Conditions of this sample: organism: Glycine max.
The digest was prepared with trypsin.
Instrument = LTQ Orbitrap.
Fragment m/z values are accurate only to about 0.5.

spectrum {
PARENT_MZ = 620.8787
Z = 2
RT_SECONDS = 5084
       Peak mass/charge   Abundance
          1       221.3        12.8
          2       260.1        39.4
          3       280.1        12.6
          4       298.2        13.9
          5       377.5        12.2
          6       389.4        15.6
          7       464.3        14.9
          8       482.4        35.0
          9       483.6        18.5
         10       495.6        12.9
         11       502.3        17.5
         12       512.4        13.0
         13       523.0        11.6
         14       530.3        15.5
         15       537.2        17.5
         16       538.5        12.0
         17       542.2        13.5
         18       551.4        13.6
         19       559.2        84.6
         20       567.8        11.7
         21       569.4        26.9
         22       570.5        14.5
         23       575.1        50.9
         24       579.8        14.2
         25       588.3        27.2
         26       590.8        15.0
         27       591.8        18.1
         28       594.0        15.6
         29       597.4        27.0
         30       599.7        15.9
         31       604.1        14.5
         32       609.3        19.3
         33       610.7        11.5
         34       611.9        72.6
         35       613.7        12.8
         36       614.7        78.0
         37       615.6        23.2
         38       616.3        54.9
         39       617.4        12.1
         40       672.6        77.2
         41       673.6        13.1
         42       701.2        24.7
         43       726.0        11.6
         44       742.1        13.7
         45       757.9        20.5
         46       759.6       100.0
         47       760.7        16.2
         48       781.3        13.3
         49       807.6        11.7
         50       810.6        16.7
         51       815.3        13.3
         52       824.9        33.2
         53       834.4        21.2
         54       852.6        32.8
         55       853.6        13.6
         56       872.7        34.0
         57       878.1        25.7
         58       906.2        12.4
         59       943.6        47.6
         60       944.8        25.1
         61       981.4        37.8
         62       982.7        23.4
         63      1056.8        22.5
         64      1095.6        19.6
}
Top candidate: PSIALSGILEIK
Estimated probability: 99%
Lower-ranked matches: none close
Elemental formula: C57H101N13O17
Calculated mass: 1239.7438 Da
Error: -0.8 ppm
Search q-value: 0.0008
Measured neutral mass: 1239.743 Da
Fragment assignments: y2 (260.1), y3 (389.4), y4 (502.3), y6 (672.6), y7 (759.6), y8 (872.7), y9 (943.6), y10 (1056.8), b3 (298.2), b5 (482.4), b6 (569.4), b9 (852.6), y5-H2O (597.4), b3-H2O (280.1), b5-H2O (464.3), b6-H2O (551.4), parent-H2O²⁺ (611.9), y6 isotope (673.6), y7 isotope (760.7), b9 isotope (853.6)